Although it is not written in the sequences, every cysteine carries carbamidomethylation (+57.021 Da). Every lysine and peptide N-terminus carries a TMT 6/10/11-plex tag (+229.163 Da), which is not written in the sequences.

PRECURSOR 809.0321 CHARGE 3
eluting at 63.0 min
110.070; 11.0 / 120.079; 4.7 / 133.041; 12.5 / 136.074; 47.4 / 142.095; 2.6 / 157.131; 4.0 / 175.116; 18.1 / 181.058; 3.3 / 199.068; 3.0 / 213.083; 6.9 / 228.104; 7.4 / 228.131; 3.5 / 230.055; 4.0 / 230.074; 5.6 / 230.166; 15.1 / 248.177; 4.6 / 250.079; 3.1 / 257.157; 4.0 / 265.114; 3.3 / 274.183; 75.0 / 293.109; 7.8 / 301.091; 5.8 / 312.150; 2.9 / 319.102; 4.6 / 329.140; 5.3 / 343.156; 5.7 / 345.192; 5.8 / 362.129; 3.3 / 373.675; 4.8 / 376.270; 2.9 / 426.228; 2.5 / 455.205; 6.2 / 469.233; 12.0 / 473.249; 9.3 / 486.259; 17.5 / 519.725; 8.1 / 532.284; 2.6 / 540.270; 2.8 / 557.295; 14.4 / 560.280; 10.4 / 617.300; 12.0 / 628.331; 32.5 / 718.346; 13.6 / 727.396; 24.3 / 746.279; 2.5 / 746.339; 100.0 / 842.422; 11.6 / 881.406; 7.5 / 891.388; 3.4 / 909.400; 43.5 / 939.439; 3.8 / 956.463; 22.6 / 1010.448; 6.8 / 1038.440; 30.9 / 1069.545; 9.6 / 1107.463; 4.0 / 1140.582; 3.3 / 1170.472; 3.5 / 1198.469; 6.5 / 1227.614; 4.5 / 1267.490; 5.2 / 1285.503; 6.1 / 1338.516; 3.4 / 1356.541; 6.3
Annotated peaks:
175.116	y1+ +R
274.183	y2+ +V
486.259	y4+ +PD
557.295	y5+ +A
628.331	y6+ +A
727.396	y7+ +V
842.422	y8+ +D
956.463	y9+ +N
1069.545	y10+ +L
1140.582	y11+ +A
1227.614	y12+ +S
345.192	b1+ +D
473.249	b2+ +Q
560.280	b3+ +S
617.300	b4+ +G
746.339	b5+ +E
909.400	b6+ +Y
1038.440	b7+ +E
1198.469	b8+ +C
1285.503	b9+ +S
1356.541	b10+ +A
257.157	y2-NH3+
469.233	y4-NH3+
540.270	y5-NH3+
939.439	y9-NH3+
891.388	b6-H2O+
1267.490	b9-H2O+
1338.516	b10-H2O+
532.284	a3+
718.346	a5+
881.406	a6+
1010.448	a7+
1170.472	a8+
213.083	internal PD
228.131	internal LN
230.074	internal ND
265.114	internal EY-CO
293.109	internal EY
301.091	internal CSA-H2O
312.150	internal PDV
319.102	internal CSA
329.140	internal NDV
343.156	internal LND
133.041	imm C(cam)
136.074	imm Y
230.166	tag ion
Best hit: DQSGEYECSALNDVAAPDVR (0.99)
Mods: only the fixed ones
Formula: C97[13C]4H158N27[15N]O39S
Calculated monoisotopic mass: 2424.1066 Da
Precursor mass error: -13.2 ppm
Matched intensity: 89%
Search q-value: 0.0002
Species: Mus musculus
Order not shown by the fragments: P17-D18

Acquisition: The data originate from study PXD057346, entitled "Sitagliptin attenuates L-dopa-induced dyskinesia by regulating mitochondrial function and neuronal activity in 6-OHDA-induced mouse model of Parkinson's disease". The origin of the sample is Mus musculus. Sample details: run type: fraction series; material: striatum; mixed conditions: vehicle + L-dopa and sitagliptin + L-dopa; fraction: fraction 05. Proteins were proteolysed with trypsin. Which instrument and fragmentation? Orbitrap Exploris 240 and HCD.